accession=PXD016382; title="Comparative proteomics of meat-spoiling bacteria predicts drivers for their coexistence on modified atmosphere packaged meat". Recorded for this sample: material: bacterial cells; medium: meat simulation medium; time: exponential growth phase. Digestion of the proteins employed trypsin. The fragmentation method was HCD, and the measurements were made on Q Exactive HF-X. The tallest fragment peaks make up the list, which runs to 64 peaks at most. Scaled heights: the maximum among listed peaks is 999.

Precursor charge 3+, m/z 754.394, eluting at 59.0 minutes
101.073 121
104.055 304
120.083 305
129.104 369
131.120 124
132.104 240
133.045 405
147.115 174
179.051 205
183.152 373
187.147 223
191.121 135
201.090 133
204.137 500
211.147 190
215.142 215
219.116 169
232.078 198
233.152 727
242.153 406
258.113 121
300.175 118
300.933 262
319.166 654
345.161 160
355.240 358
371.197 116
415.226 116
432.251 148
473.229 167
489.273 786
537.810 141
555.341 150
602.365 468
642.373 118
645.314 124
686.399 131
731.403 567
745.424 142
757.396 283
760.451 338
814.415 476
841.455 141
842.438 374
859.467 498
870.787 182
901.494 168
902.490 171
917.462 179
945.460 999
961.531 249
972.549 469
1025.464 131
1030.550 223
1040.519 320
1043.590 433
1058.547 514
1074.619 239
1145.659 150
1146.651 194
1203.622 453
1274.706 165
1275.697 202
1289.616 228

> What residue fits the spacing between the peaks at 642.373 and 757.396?
Observed difference: 115.023. Matching residue: asparagine (N) with deamidation. Residue mass: 115.027.

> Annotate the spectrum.
y_1: 147.115
y_2: 204.137
y_3: 319.166
y_4: 432.251
y_5: 489.273
y_6: 602.365
y_7: 731.403
y_8: 859.467
y_9: 972.549
y_10: 1043.590
y_11: 1203.622
b_6: 642.373
b_7: 757.396
b_8: 814.415
b_9: 945.460
b_9^2: 473.229
b_10: 1058.547
b_12: 1289.616
b_12^2: 645.314
y_1-H2O: 129.104
y_4-NH3: 415.226
y_8-H2O: 841.455
y_8-NH3: 842.438
a_9: 917.462
a_10: 1030.550
int. C(+57.02)A: 232.078
int. LQ: 242.153
int. QE: 258.113
int. LQE: 371.197
immonium Q: 101.073
immonium M: 104.055
immonium C(cam): 133.045

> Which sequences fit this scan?
LRGEVSN(+0.98)GMIC(+57.02)ALQELGIDGK
How sure: 0.98

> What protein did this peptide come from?
Phenylalanine--tRNA ligase beta subunit (pheT, A0A1D2L887, Brochothrix thermosphacta), residues 111 to 131.

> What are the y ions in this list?
y1, y2, y3, y4, y5, y6, y7, y8, y9, y10 and y11.

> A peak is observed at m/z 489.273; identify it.
Identity of m/z 489.273: y_5 - the last 5 residues (GIDGK), charge 1+.